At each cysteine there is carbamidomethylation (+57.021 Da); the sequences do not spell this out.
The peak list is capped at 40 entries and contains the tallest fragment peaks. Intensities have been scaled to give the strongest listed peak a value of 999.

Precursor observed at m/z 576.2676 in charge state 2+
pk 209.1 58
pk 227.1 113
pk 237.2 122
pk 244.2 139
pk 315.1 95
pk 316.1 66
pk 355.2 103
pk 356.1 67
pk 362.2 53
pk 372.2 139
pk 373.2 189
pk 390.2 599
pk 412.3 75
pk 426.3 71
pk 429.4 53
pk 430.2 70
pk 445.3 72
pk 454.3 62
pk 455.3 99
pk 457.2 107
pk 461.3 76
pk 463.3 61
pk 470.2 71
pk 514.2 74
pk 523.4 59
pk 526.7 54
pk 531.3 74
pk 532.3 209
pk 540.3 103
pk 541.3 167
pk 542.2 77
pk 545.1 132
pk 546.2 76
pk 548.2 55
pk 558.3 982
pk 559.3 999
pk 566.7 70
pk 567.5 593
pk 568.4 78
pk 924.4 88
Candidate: VKENNPPGCH
Estimated confidence: very high
Calculated monoisotopic mass: 1150.5189 Da | Cleavages seen: 3 of 9 | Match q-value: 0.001 | Measured neutral mass: 1150.521 Da | Cleavage: one end was not made by the enzyme | Order not fixed by the main ion series: V1-K2, E3-P6, G8-H10
Interpreted peaks: 355.2 y3-H2O, 373.2 y3, 390.2 b7²⁺, 454.3 b4-NH3, 470.2 y4, 924.4 y8

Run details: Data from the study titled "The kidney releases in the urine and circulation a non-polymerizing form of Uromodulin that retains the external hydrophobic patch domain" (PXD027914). Sampled organism(s): Homo sapiens. Sample details: method: Orbitrap Fusion Lumos, chymotrypsin digest, CID. Digestion was done with chymotrypsin. Frag. method: CID. MS2 resolution: low (0.5 m/z tolerance).